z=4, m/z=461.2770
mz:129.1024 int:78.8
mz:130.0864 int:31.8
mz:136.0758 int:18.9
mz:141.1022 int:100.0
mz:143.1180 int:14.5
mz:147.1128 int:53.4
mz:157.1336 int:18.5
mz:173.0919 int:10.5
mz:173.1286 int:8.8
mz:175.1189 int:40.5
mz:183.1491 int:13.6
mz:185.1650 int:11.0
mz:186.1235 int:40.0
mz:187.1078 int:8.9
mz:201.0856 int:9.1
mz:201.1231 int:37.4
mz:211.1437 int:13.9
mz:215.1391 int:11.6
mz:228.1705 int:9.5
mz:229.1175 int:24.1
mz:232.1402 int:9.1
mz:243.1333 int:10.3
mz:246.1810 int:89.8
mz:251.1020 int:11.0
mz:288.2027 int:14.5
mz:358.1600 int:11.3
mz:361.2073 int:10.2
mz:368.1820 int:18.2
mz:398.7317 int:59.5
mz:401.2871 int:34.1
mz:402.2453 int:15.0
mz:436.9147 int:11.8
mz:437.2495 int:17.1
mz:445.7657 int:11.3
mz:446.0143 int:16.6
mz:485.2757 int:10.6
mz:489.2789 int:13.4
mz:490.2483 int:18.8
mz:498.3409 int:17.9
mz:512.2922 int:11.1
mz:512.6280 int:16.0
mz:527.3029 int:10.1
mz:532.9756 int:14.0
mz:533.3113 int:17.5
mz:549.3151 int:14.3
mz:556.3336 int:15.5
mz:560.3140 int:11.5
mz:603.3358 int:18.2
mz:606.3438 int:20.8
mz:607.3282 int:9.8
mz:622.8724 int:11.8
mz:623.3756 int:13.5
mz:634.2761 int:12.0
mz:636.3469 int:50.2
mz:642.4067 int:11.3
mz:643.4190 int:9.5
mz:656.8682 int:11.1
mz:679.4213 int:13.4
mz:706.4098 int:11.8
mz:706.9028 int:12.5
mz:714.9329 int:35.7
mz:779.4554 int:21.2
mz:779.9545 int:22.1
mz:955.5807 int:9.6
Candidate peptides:
1. (cam)-KVEAIIRPFKLDEVK	0.65
2. K(cam)VEAIIRPFKLDEVK	0.20
Observed mass: 1841.079 Da
Assigned peaks (best match):
m/z 246.1810: y2+
m/z 129.1024: y1-H2O+
m/z 147.1128: y1+
m/z 186.1235: b1+
m/z 714.9329: y12++
m/z 130.0864: y1-NH3+
m/z 779.9545: y13++ 13C
m/z 779.4554: y13++
m/z 490.2483: y4+
m/z 603.3358: y5+
m/z 533.3113: b13+++ 13C
m/z 556.3336: b9++
m/z 532.9756: b13+++
m/z 623.3756: y10++ 13C
m/z 679.4213: y11++
m/z 622.8724: y10++
m/z 358.1600: internal LDE
m/z 485.2757: b4+
m/z 228.1705: y2-H2O+

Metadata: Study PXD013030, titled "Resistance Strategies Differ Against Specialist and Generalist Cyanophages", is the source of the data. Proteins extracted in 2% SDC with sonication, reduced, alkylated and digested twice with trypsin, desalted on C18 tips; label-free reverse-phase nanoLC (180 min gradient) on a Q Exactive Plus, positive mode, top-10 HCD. The sample: organism: Synechococcus; treatment: cyanophage infection. Proteins were digested with trypsin. Fragmentation type: HCD.